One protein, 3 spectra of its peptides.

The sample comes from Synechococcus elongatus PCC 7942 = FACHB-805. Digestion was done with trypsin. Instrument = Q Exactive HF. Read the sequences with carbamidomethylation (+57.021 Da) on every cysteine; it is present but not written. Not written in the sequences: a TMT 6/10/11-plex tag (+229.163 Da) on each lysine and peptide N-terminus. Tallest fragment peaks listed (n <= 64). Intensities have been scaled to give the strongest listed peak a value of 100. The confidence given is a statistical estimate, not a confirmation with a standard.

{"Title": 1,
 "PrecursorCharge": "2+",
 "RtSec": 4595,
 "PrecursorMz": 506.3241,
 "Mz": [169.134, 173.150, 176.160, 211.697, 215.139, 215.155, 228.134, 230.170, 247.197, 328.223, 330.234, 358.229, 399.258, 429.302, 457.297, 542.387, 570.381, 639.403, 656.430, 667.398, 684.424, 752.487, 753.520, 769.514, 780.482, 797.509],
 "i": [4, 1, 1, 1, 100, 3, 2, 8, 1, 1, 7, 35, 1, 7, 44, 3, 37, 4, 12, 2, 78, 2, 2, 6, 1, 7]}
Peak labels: y2 at 215.139; y3 at 328.223; b1 at 358.229; b2 at 457.297; b3 at 570.381; b4 at 684.424; b5 at 797.509; b4-NH3 at 667.398; b5-NH3 at 780.482; a1 at 330.234; a2 at 429.302; a3 at 542.387; a4 at 656.430; a5 at 769.514; int. LN at 228.134; whole tag at 230.170
Candidate: QVLNLPV
Reliability: 0.99

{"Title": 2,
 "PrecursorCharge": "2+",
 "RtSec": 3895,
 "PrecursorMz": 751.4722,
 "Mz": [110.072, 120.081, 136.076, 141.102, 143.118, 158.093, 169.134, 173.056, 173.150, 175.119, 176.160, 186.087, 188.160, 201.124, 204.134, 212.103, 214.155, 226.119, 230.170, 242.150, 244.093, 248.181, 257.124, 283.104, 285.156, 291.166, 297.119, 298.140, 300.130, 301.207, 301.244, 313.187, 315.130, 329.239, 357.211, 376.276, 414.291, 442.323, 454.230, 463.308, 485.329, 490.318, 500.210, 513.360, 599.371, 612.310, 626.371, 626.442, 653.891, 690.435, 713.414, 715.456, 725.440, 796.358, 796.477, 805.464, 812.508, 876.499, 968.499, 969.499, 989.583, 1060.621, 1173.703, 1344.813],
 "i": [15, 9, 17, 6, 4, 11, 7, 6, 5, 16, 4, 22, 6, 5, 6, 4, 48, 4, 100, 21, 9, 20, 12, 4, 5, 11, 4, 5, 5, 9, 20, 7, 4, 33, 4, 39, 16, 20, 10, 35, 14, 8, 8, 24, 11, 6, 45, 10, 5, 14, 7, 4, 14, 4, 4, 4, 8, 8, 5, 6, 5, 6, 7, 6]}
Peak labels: y1 at 376.276; y2 at 490.318; y4 at 690.435; y5 at 805.464; y6 at 876.499; y7 at 989.583; y8 at 1060.621; y9 at 1173.703; b1 at 329.239; b2 at 442.323; b3 at 513.360; b4 at 626.442; b6 at 812.508; a1 at 301.244; whole tag at 230.170
Candidate: VIAIADSLNK
Reliability: 0.99

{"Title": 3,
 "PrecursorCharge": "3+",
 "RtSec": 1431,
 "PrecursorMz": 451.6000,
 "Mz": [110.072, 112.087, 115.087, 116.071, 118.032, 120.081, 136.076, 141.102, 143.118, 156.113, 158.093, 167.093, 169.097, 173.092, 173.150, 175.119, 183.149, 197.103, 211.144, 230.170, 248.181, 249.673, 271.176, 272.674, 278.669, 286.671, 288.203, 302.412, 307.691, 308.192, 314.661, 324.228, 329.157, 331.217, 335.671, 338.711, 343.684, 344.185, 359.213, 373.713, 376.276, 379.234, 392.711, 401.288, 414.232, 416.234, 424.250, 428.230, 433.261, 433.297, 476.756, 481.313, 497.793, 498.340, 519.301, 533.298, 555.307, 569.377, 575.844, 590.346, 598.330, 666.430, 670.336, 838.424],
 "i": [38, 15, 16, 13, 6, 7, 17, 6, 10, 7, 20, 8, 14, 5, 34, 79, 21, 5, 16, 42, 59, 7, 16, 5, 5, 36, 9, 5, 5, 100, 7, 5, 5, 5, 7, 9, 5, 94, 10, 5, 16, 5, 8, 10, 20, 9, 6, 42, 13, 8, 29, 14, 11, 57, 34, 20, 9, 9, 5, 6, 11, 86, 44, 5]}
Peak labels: y1 at 175.119; y2 at 288.203; y3 at 401.288; y4 at 498.340; y4++ at 249.673; y5 at 569.377; y6 at 666.430; y9++ at 497.793; b1 at 359.213; b2 at 416.234; b3++ at 286.671; b4++ at 344.185; b5++ at 392.711; b6++ at 428.230; b7++ at 476.756; b8++ at 533.298; y1-NH3 at 158.093; y2-NH3 at 271.176; y4-NH3 at 481.313; b3-NH3 at 555.307; b4-NH3 at 670.336; b4-NH3++ at 335.671; b6-NH3 at 838.424; a1 at 331.217; int. PA-CO at 141.102; int. PA at 169.097; int. PI-CO at 183.149; int. PI at 211.144; int. PIL at 324.228; int. GRD at 329.157; int. PAPI at 379.234; imm. R-NH3 at 112.087; whole tag at 230.170
Candidate: EGRDPAPILR
Reliability: 0.99

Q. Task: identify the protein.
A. Plastoquinone biosynthesis coenzyme/ Coq4 family protein (Synpcc7942_0304, Q31RI3).

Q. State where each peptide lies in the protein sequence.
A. VIAIADSLNK (30-39), EGRDPAPILR (167-176), QVLNLPV (209-215).

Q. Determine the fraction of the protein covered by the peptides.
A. 27 of 215 amino acid residues (13%).